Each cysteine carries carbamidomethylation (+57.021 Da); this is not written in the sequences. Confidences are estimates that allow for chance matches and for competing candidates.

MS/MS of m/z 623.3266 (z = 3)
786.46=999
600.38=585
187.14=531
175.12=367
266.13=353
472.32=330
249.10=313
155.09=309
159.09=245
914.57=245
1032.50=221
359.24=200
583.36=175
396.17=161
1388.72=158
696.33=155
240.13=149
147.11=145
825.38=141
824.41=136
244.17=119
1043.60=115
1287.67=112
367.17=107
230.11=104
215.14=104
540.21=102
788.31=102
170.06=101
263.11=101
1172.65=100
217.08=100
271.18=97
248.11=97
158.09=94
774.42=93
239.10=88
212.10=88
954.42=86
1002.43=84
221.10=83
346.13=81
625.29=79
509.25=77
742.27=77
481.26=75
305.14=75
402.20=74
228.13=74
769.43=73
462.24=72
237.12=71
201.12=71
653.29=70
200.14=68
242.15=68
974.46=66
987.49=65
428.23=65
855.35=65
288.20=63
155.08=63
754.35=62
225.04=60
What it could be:
- HQTITDEEKWQLAIR (confidence 99%)
Mods: none
Elemental formula: C82H130N24O26
Monoisotopic mass: 1866.9588 Da
Precursor mass error: -0.4 ppm
Bond coverage: 13 of 14
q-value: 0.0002
Neutral mass: 1866.958 Da
Annotation: 175.12 is y1 +R | 288.20 is y2 +I | 359.24 is y3 +A | 472.32 is y4 +L | 600.38 is y5 +Q | 786.46 is y6 +W | 914.57 is y7 +K | 1043.60 is y8 +E | 1172.65 is y9 +E | 1287.67 is y10 +D | 1388.72 is y11 +T | 266.13 is b2 +HQ | 367.17 is b3 +T | 696.33 is b6 +ITD | 825.38 is b7 +E | 954.42 is b8 +E | 158.09 is y1-NH3 | 271.18 is y2-NH3 | 583.36 is y5-NH3 | 769.43 is y6-NH3 | 248.11 is b2-H2O | 249.10 is b2-NH3 | 462.24 is b4-H2O | 187.14 is internal-TI-CO | 212.10 is internal-QT-H2O | 215.14 is internal-TI | 217.08 is internal-TD | 230.11 is internal-QT | 242.15 is internal-QL | 346.13 is internal-TDE | 428.23 is internal-WQL | 159.09 is imm. W

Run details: Taxon: Madurella mycetomatis. Experimental condition: strain: MM55; material: mycelia; treatment: iron limitation; time: 7 days; medium: iron-deplete yeast nitrogen base with glucose and glutamine, pH 6.5; extract: SDS lysate, FASP tryptic digest. Digestion: trypsin. Setup: Q Exactive, HCD.